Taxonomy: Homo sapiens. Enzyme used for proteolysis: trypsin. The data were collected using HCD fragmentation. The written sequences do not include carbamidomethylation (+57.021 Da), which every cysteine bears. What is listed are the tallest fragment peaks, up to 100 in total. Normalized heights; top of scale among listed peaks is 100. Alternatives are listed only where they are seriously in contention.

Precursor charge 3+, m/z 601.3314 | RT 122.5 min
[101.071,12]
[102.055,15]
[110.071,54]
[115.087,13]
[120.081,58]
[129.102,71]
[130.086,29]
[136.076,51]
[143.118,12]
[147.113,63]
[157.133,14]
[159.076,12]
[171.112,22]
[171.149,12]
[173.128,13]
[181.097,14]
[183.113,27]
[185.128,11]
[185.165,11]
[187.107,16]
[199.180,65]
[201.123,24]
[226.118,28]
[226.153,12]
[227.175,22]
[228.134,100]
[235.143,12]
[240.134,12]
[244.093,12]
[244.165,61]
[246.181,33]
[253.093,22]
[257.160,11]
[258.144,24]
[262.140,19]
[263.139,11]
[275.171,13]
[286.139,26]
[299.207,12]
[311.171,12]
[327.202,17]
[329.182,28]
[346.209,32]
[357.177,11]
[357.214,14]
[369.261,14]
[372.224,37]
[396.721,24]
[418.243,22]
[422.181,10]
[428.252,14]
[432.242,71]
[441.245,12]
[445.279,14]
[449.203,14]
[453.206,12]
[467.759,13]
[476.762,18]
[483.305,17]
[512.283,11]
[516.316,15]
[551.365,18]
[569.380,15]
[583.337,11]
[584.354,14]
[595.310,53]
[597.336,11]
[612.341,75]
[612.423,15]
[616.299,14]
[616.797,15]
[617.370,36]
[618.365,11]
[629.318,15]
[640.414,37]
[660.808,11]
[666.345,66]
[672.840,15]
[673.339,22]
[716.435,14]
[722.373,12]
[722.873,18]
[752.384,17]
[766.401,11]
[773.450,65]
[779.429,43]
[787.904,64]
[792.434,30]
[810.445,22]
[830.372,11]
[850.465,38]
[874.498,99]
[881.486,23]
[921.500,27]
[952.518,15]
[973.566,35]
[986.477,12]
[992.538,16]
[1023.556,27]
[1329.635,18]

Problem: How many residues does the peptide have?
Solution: It contains 17 residues.

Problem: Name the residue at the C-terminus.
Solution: Lysine, symbol K.

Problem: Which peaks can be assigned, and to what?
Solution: 147.113 (y1) | 262.140 (y2) | 432.242 (y4) | 595.310 (y5) | 666.345 (y6) | 779.429 (y7) | 850.465 (y8) | 921.500 (y9) | 992.538 (y10) | 369.261 (b3) | 483.305 (b4) | 612.341 (b5) | 810.445 (b7) | 881.486 (b8) | 441.245 (b8^2) | 952.518 (b9) | 476.762 (b9^2) | 1023.556 (b10) | 512.283 (b10^2) | 129.102 (y1-18) | 130.086 (y1-17) | 357.214 (y3-18) | 120.081 (b2-17^2) | 792.434 (b7-18) | 396.721 (b7-18^2) | 467.759 (b9-18^2) | 584.354 (a5) | 286.139 (int. GLD) | 327.202 (int. VIN) | 357.177 (int. INE) | 449.203 (int. YGLD) | 102.055 (imm(E)) | 136.076 (imm(Y))

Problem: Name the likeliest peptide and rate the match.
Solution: RVINEPTAAALAYGLDK - 99%

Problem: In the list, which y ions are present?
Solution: y1, y2, y4, y5, y6, y7, y8, y9 and y10.

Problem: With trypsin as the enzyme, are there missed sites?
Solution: 1; cleavage was missed after R1.

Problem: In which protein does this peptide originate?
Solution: Stress-70 protein, mitochondrial (HSPA9, P38646), residues 218 to 234.

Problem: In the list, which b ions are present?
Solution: b3, b4, b5, b7, b8, b9 and b10.